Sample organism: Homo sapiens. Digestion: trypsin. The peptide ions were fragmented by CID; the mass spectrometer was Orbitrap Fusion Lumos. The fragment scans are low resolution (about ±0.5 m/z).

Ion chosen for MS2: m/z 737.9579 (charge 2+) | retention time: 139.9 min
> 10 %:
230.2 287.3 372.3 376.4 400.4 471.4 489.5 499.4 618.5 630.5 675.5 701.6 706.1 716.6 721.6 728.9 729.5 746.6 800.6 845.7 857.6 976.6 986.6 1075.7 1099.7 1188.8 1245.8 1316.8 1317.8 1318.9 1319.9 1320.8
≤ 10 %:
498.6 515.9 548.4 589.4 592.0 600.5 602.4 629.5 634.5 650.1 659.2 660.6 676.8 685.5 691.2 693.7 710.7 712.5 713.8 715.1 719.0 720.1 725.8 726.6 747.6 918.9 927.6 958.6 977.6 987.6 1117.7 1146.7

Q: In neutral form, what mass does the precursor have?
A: With 1.00728 as the proton mass, (m/z − 1.00728) × 2 = 1473.901 Da.

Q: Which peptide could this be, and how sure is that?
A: [TMT6plex]-GLVMVAGELK[TMT6plex], probability 0.99

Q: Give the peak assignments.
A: b1 = 287.3, a2 = 372.3, y1 = 376.4, b2 = 400.4, a3 or y2-18 = 471.4, y2 = 489.5, b3 = 499.4, y3-18 = 600.5, a4 = 602.4, y3 = 618.5, b4 = 630.5, y4 = 675.5, a5 = 701.6, b5-17 = 712.5, precursor-18^2+ = 728.9, y5 = 746.6, y5 iso1 = 747.6, b6 = 800.6, y6 = 845.7, b7 = 857.6, y7-18 or a8 = 958.6, y7 = 976.6, y7 iso1 = 977.6, b8 = 986.6, b8 iso1 = 987.6, y8 = 1075.7, b9 = 1099.7, y9 = 1188.8

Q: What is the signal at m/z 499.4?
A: The identity of the m/z 499.4 peak is b3: the first 3 residues (GLV), charge 1+.